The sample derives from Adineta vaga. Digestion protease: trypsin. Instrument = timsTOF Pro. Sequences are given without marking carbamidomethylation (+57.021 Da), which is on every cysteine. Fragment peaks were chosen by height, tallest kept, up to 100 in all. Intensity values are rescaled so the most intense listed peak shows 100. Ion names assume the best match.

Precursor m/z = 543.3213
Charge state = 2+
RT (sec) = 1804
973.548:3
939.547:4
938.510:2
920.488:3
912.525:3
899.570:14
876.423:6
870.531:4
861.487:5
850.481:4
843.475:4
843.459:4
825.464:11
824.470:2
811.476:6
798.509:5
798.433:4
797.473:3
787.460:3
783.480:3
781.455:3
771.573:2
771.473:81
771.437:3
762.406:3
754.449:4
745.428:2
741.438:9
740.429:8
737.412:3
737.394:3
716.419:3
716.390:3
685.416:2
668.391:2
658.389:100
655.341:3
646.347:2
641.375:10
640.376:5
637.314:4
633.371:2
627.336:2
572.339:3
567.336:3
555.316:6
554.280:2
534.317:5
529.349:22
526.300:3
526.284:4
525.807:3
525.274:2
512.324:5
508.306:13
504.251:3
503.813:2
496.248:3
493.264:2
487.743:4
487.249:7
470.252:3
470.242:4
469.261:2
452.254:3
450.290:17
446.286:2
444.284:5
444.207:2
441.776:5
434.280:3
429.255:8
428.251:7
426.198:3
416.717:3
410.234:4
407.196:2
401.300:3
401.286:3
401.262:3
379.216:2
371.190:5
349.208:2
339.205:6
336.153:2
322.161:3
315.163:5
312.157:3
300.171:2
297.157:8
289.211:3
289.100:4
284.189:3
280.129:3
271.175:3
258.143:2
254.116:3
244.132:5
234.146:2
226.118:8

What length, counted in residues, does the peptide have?
Length: 9 residues.

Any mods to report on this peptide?
No modification to report.

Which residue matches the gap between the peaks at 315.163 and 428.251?
The observed gap, 113.088, agrees with the residue mass of leucine or isoleucine (L/I), 113.084.

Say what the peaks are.
y3 401.286
y4 529.349
y5 658.389
y6 771.473
y7 899.570
y7(2+) 450.290
b3 315.163
b4 428.251
b7 798.433
y2-NH3 271.175
y4-NH3 512.324
y5-H2O 640.376
y6-NH3 754.449
y7-NH3(2+) 441.776
b3-H2O 297.157
b4-H2O 410.234
p-H2O(2+) 534.317
int(DK) 244.132
int(IEQ) 371.190

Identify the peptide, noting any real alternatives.
ADKIEQLIR (prob. 99%)

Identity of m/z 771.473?
At m/z 771.473 the ion is y6, which denotes the last 6 residues (IEQLIR), charge 1+.

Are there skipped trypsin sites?
Yes: after K3 (1 in all).

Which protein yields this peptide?
DNA ligase 4 (EDS130_LOCUS18109, A0A814LDJ7, Adineta ricciae), residues 294 to 302; the same sequence is also encoded elsewhere (other genes: 2).

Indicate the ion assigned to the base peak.
m/z 658.389 is assigned as y5, that is, the last 5 residues (EQLIR), charge 1+.